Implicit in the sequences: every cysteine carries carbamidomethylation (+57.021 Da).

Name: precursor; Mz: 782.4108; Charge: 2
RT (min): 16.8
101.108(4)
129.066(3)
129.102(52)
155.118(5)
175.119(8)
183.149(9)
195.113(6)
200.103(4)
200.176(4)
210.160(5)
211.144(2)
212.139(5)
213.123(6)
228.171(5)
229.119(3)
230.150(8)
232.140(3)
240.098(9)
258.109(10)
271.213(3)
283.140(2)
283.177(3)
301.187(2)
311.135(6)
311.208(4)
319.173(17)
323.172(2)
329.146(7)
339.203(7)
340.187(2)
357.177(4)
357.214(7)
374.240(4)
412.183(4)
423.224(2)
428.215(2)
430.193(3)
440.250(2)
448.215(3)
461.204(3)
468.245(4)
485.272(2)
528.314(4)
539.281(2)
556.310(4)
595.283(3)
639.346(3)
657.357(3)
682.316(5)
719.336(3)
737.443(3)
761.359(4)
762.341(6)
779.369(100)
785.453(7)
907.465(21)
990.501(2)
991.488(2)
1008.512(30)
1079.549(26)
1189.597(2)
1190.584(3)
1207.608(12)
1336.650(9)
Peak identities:
779.369,y7
1008.512,y9
1079.549,y10
907.465,y8
319.173,y3
1207.608,y11
258.109,int(EQ)
1336.650,y12
240.098,int(EQ-H2O)
230.150,int(TK)
175.119,y1
339.203,b3-H2O
329.146,int(EQA)
785.453,b7
357.214,b3
311.135,int(EQA-H2O)
762.341,y7-NH3
682.316,y6
228.171,b2
212.139,int(TK-H2O)
210.160,b2-H2O
101.108,a1
200.176,a2
357.177,int(VEQ)
528.314,a5
468.245,b4-NH3
761.359,y7-H2O
200.103,int(QA)
556.310,b5
1190.584,y11-NH3
461.204,int(PSFE)
229.119,int(VE)
448.215,y4
283.177,int(ATK-H2O)
657.357,b6
595.283,y5
430.193,int(EQAT)
232.140,y2
639.346,b6-H2O
211.144,b2-NH3
539.281,b5-NH3
485.272,b4
301.187,int(ATK)
991.488,y9-NH3
990.501,y9-H2O
340.187,b3-NH3
1189.597,y11-H2O
428.215,int(VEQA)
Leading candidate: KVEQATKPSFESGR
How sure: confident
Chemical formula: C67H110N20O23; Calculated mass: 1562.8053 Da; Precursor error: +1.1 ppm; Matched intensity: 78%; Source protein: RNA-binding motif protein, X chromosome (RBMX, P38159); Taxon: Homo sapiens; Measured neutral mass: 1562.807 Da; Order taken from the database: K1-V2

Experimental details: Sample origin: Homo sapiens. Peptide fragmentation: HCD.